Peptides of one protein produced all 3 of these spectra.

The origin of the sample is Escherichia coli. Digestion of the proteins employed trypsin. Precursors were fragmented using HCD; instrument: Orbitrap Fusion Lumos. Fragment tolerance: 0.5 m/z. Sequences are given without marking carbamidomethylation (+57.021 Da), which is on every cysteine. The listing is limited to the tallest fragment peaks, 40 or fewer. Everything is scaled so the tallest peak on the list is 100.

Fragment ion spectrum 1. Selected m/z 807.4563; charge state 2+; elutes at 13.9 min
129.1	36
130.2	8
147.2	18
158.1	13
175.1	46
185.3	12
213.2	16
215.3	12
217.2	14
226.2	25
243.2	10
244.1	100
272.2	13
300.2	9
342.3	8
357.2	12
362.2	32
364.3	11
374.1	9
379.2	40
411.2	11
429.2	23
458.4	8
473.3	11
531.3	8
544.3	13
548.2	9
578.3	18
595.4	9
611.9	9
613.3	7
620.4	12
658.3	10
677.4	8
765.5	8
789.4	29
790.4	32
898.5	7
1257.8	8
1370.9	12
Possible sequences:
  KAAAMANKELQTIPK (prob. 99%)
Interpreted peaks: 129.1: y1-H2O | 147.2: y1 | 226.2: y2-H2O | 243.2: a3 | 244.1: y2 | 342.3: b4 | 357.2: y3 | 458.4: y4 | 473.3: b5 | 544.3: b6 | 658.3: b7 | 898.5: b9-NH3 | 1257.8: b12 | 1370.9: b13

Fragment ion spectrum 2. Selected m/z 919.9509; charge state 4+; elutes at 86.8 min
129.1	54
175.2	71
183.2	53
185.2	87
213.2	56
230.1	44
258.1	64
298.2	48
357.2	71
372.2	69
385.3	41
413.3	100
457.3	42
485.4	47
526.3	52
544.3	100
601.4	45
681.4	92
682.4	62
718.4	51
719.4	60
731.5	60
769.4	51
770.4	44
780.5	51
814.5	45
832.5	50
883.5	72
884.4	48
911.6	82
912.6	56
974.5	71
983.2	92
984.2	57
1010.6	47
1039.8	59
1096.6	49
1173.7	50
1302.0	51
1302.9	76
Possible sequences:
  LAEVTGFPCVPAEDLIEATSDCGAYVMVHGALKR (prob. 99%)
Interpreted peaks: 175.2: y1 | 185.2: b2 | 413.3: b4 | 544.3: y5 | 681.4: y6 | 718.4: b7 | 780.5: y7 | 832.5: y15++ | 911.6: y8 | 912.6: y8 iso1 | 983.2: y18++ | 1010.6: y9 | 1039.8: y19++ | 1096.6: y20++ | 1173.7: y10 | 1302.0: y24++

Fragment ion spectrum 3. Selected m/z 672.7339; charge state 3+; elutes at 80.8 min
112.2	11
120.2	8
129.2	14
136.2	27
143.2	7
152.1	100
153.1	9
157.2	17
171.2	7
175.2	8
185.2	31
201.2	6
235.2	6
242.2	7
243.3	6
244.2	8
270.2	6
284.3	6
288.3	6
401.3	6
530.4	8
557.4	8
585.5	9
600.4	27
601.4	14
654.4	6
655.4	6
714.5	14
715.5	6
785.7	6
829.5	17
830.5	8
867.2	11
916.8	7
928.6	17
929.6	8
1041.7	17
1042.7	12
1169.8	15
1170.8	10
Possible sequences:
  IAVYSSLIKLVDAINQLR (prob. 99%)
Interpreted peaks: 136.2: Y immonium | 157.2: y1-H2O or a2 | 175.2: y1 | 185.2: b2 | 270.2: y2-H2O | 284.3: b3 | 288.3: y2 | 530.4: y4 | 585.5: y10++ or b11-H2O++ | 714.5: y6 | 715.5: y6 iso1 | 785.7: y14++ | 829.5: y7 | 830.5: y7 iso1 | 867.2: y15++ | 916.8: y16++ | 928.6: y8 | 929.6: y8 iso1 | 1041.7: y9 | 1042.7: y9 iso1 | 1169.8: y10 | 1170.8: y10 iso1

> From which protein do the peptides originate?
Aspartate ammonia-lyase (aspA, Q8XDS0).

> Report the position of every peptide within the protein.
KAAAMANKELQTIPK (56-70), IAVYSSLIKLVDAINQLR (154-171), LAEVTGFPCVPAEDLIEATSDCGAYVMVHGALKR (253-286).

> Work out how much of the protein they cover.
Coverage 14% (67/478 residues).